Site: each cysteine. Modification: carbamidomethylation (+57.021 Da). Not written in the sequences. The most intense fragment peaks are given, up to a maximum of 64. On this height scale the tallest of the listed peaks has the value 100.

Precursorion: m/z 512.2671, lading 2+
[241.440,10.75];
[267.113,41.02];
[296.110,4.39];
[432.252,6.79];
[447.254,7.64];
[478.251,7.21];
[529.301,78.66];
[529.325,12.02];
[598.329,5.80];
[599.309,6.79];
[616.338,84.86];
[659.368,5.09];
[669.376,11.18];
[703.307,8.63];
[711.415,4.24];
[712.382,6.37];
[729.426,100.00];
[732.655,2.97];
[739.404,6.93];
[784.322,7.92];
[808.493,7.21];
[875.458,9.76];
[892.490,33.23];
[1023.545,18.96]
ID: MYISPEKR (99%)
Modified residues: none
Elemental formula: C45H74N12O13S
Calculated monoisotopic mass: 1022.5219 Da
Share of listed intensity explained: 79%
Cleavages seen: 5 of 7
Protein match: PgPepO oligopeptidase peptidase family M13 (Fjoh_0959, A5FLC8)
Position in protein: 687-694
Species: Flavobacterium johnsoniae
Precursor neutral mass: 1022.520 Da
Order not shown by the fragments: E6-R8
Labelled peaks: a2 (267.113), y3 (432.252), y4 (529.301), y5-H2O (598.329), y5-NH3 (599.309), y5 (616.338), b6-H2O (703.307), y6-H2O (711.415), y6-NH3 (712.382), y6 (729.426), y7-NH3 (875.458), y7 (892.490)

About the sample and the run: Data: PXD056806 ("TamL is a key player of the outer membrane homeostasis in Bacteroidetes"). Taxonomy: Flavobacterium johnsoniae. Conditions of this sample: medium: CYE medium. enzyme=trypsin. Which instrument? timsTOF Pro.